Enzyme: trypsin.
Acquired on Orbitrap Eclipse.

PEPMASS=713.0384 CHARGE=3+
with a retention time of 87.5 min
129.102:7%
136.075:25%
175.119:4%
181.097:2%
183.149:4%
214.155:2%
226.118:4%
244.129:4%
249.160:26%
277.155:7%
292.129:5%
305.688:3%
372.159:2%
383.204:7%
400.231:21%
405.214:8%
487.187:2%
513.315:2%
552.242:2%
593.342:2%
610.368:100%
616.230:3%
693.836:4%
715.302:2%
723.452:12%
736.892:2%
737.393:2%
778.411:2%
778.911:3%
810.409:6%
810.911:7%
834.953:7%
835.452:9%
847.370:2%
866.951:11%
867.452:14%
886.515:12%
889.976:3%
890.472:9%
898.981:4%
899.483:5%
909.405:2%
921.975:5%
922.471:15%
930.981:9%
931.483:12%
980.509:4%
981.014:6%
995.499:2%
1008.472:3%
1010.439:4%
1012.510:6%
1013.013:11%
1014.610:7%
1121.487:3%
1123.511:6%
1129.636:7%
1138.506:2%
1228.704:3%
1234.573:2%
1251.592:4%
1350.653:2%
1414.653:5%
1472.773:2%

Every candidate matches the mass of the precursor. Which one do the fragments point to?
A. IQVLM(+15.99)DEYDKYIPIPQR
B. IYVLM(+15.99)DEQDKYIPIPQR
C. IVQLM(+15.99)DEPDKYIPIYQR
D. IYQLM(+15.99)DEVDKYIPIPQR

Candidate D.

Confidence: very strong, 99%
Peak annotations: {"y(1)+": 175.119, "y(3)+": 400.231, "y(4)+": 513.315, "y(5)+": 610.368, "y(5)++": 305.688, "y(6)+": 723.452, "y(7)+": 886.515, "y(8)+": 1014.610, "y(9)+": 1129.636, "y(10)+": 1228.704, "y(12)+": 1472.773, "y(12)++": 736.892, "y(13)++": 810.409, "y(14)++": 866.951, "y(15)++": 930.981, "y(16)++": 1012.510, "b(2)+": 277.155, "b(3)+": 405.214, "b(7)+": 909.405, "b(8)+": 1008.472, "b(10)+": 1251.592, "b(11)+": 1414.653, "y(3)-NH3+": 383.204, "y(5)-NH3+": 593.342, "y(13)-CH4SO++": 778.411, "y(14)-CH4SO++": 834.953, "y(15)-CH4SO++": 898.981, "y(15)-H2O++": 921.975, "y(15)-NH3++": 922.471, "y(16)-CH4SO++": 980.509, "b(10)-NH3+": 1234.573, "b(11)-CH4SO+": 1350.653, "a(2)+": 249.160, "PQ internal": 226.118, "DK internal": 244.129, "YQ internal": 292.129, "immonium Y": 136.075, "y(12)++ isotope": 737.393, "y(13)-CH4SO++ isotope": 778.911, "y(13)++ isotope": 810.911, "y(14)-CH4SO++ isotope": 835.452, "y(14)++ isotope": 867.452, "y(15)-CH4SO++ isotope": 899.483, "y(15)++ isotope": 931.483, "y(16)-CH4SO++ isotope": 981.014, "y(16)++ isotope": 1013.013}